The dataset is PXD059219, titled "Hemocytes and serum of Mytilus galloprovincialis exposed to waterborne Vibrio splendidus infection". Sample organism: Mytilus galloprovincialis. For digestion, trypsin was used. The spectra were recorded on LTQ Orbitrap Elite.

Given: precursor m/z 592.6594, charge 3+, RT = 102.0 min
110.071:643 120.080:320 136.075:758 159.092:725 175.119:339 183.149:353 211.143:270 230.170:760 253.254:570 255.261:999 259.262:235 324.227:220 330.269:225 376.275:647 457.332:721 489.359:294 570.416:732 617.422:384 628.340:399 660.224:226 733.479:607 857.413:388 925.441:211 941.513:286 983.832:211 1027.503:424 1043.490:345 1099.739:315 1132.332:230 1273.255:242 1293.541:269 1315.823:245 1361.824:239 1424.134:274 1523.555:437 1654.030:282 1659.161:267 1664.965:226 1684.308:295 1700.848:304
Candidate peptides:
#1 K[TMT6plex]VLYWNDLDQPR, 90%
Mods: a TMT 6/10/11-plex tag on K1 | Molecular formula: C79[13C]4H127N20[15N]O22 | Theoretical neutral mass: 1774.9569 Da | Precursor error: -0.3 ppm | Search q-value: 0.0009 | Neutral mass: 1774.956 Da
Explained peaks:
- y1, 175.119
- y5, 628.340
- y7, 857.413
- y8, 1043.490
- b2, 457.332
- b3, 570.416
- b4, 733.479
- a1, 330.269
- immonium Y, 136.075
- immonium W, 159.092
- cleaved tag, 230.170